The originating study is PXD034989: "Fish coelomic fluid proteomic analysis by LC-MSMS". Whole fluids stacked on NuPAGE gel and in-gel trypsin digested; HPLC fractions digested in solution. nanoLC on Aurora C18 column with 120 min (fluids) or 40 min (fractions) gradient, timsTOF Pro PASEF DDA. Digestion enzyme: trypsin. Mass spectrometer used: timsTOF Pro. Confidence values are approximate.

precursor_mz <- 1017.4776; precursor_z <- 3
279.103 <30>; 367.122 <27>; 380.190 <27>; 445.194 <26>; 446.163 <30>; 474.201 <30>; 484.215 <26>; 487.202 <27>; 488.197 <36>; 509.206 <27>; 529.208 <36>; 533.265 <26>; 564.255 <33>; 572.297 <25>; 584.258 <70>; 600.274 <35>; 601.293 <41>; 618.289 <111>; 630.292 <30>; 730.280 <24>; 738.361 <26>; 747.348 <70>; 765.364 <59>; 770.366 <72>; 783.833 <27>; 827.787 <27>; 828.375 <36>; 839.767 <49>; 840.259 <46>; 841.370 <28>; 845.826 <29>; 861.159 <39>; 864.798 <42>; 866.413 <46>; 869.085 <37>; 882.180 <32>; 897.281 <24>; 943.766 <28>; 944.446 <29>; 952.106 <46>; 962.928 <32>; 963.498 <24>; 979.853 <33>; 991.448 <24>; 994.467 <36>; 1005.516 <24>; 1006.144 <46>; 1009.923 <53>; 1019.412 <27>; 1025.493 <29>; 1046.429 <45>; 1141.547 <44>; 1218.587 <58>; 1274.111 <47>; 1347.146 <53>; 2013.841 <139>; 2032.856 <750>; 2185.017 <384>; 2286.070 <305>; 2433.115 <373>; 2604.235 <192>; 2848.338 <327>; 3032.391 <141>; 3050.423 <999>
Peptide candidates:
1) AMTGSGIFTPSTSIYHHAFHHPGGPEEGK - weak, 60%
Observed mass: 3049.411 Da
Identified fragments:
| m/z | ion |
|---|---|
| 770.366 | y8 |
| 2185.017 | y20 |
| 2286.070 | y21 +T |
| 2433.115 | y22 +F |
| 2848.338 | y27 |
| 618.289 | b7 |
| 765.364 | b8 +F |
| 866.413 | b9 +T |
| 445.194 | y4-NH3 |
| 841.370 | y15-H2O++ |
| 487.202 | b6-H2O |
| 600.274 | b7-H2O |
| 747.348 | b8-H2O |
| 3050.423 | parent |